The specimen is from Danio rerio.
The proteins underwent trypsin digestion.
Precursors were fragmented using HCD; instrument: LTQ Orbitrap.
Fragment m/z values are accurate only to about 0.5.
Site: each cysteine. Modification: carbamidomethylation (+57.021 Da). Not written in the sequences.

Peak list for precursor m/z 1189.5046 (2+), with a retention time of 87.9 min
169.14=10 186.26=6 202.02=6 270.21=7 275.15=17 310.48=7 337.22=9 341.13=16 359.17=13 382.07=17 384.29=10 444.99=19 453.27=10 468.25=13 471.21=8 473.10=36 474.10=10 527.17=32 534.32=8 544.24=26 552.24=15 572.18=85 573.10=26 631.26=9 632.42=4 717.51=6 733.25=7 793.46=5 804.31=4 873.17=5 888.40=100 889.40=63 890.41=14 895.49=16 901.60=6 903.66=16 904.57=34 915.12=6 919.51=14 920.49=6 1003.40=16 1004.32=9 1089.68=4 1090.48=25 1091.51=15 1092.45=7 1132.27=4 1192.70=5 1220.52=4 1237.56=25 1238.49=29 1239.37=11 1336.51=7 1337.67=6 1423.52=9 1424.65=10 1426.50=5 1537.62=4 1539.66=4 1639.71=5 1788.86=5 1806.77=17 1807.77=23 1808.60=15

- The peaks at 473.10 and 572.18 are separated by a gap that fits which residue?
  Measured gap 99.08 versus residue mass 99.07: a match to valine (V).

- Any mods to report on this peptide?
  Yes. To report: cyclisation to pyroglutamate on the N-terminus.

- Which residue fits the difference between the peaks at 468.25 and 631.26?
  Difference 163.01, in line with tyrosine (Y) (residue mass 163.06).

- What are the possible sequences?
  (-17.03)-QSCNVPATNSVFSDPCYGTYK - 99%

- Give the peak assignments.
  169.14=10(?) 186.26=6(?) 202.02=6(?) 270.21=7(?) 275.15=17(?) 310.48=7(?) 337.22=9(?) 341.13=16(b3-H2O) 359.17=13(b3) 382.07=17(?) 384.29=10(?) 444.99=19(?) 453.27=10(?) 468.25=13(y4) 471.21=8(?) 473.10=36(b4) 474.10=10(b4 iso1) 527.17=32(?) 534.32=8(?) 544.24=26(a5) 552.24=15(?) 572.18=85(b5) 573.10=26(b5 iso1) 631.26=9(y5) 632.42=4(y5 iso1) 717.51=6(?) 733.25=7(?) 793.46=5(?) 804.31=4(?) 873.17=5(?) 888.40=100(y7) 889.40=63(y7 iso1) 890.41=14(?) 895.49=16(?) 901.60=6(?) 903.66=16(?) 904.57=34(?) 915.12=6(?) 919.51=14(?) 920.49=6(?) 1003.40=16(y8) 1004.32=9(y8 iso1) 1089.68=4(?) 1090.48=25(y9) 1091.51=15(y9 iso1) 1092.45=7(?) 1132.27=4(?) 1192.70=5(?) 1220.52=4(y10-NH3) 1237.56=25(y10) 1238.49=29(?) 1239.37=11(?) 1336.51=7(y11) 1337.67=6(y11 iso1) 1423.52=9(y12) 1424.65=10(y12 iso1) 1426.50=5(?) 1537.62=4(y13) 1539.66=4(?) 1639.71=5(?) 1788.86=5(y16-H2O) 1806.77=17(y16) 1807.77=23(y16 iso1) 1808.60=15(?)

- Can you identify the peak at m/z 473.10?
  At m/z 473.10 the ion is b4, which denotes the first 4 residues (QSCN), charge 1+.

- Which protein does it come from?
  Uncharacterized protein isoform X1 (si:ch211-226h8.14, A0AC58IF52), residues 136 to 156; it is shared, with other genes numbering 4.

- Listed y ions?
  y4, y5, y7, y8, y9, y10, y11, y12, y13 and y16.

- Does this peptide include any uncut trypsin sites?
  Count: 0.